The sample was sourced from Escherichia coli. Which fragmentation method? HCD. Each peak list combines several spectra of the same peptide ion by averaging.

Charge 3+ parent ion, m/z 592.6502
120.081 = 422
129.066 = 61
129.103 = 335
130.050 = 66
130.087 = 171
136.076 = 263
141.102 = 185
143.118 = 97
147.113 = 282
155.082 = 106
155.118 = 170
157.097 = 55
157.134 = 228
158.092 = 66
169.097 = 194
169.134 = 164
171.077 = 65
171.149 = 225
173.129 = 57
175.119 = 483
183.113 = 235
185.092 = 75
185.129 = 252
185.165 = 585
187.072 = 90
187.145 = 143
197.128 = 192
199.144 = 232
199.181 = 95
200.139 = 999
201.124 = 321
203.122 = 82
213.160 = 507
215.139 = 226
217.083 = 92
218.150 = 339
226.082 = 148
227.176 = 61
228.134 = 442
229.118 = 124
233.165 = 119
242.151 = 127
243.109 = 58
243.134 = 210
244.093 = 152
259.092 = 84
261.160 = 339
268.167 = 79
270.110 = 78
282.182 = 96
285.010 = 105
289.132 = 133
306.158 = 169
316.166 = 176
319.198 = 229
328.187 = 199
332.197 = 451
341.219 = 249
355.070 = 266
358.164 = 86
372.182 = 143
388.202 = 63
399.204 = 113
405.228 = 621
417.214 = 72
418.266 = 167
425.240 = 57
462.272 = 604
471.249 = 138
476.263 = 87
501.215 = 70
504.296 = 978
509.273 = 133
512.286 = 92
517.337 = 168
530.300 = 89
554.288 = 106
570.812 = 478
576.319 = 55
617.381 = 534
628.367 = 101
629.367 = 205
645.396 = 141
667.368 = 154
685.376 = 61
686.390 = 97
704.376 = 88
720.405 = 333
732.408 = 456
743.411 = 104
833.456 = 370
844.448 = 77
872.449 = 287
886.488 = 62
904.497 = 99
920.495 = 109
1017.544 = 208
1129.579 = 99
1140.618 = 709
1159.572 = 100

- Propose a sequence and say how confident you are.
  VPAFTLGGEATDIVVMR
Posterior probability: 0.99
Lower-ranked matches: nothing close

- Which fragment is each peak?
  immonium F 120.081, y1-NH3 158.092, a2 169.134, y1 175.119, b2 197.128, int(GGE-H2O) 226.082, int(LGG) 228.134, int(GGE) 244.093, b3 268.167, y2-NH3 289.132, y2 306.158, int(PAF) 316.166, int(DIV) 328.187, y3-NH3 388.202, y3 405.228, int(PAFT) 417.214, y4 504.296, int(PAFTL) 530.300, y5 617.381, b6 629.367, b7 686.390, y6 732.408, b8 743.411, y7 833.456, a9 844.448, b9 872.449, y8-H2O 886.488, y8 904.497, y11-H2O 1129.579, b12 1159.572